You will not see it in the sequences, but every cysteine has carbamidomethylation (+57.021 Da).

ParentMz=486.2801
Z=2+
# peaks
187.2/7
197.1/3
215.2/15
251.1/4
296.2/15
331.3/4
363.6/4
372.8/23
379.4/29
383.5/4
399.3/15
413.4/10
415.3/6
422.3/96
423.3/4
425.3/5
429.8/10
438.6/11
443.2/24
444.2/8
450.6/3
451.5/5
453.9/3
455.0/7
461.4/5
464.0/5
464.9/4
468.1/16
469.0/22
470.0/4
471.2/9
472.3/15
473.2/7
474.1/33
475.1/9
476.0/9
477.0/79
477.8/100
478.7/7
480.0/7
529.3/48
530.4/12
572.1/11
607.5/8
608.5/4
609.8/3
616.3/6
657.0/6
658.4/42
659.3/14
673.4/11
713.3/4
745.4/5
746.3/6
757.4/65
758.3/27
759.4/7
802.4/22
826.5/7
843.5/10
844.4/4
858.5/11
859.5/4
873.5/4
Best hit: ITVEGPVTR
P(correct): 0.99
Alternative assignments: -
PTMs: none
Precursor error: +0.9 ppm
Species: Ceratopteris richardii
Measured neutral mass: 970.546 Da
Residues the ladder does not order: P6-R9
Matched peaks: 187.2 is a2, 197.1 is b2-H2O, 215.2 is b2, 296.2 is b3-H2O, 379.4 is y7++, 415.3 is a4, 425.3 is b4-H2O, 429.8 is y8++, 443.2 is b4, 444.2 is b4 isotope, 472.3 is y4, 477.0 is precursor-H2O++, 529.3 is y5, 530.4 is y5 isotope, 658.4 is y6, 659.3 is y6 isotope, 757.4 is y7, 758.3 is y7 isotope, 858.5 is y8, 859.5 is y8 isotope

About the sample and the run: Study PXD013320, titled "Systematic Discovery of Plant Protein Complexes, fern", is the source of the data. This sample is of Ceratopteris richardii origin. Sample conditions: run type: fraction series; material: frond extract; extract: native extract, size exclusion chromatography. The proteins were cleaved with trypsin. Which instrument? Orbitrap Fusion. The fragment scans are low resolution (about ±0.5 m/z).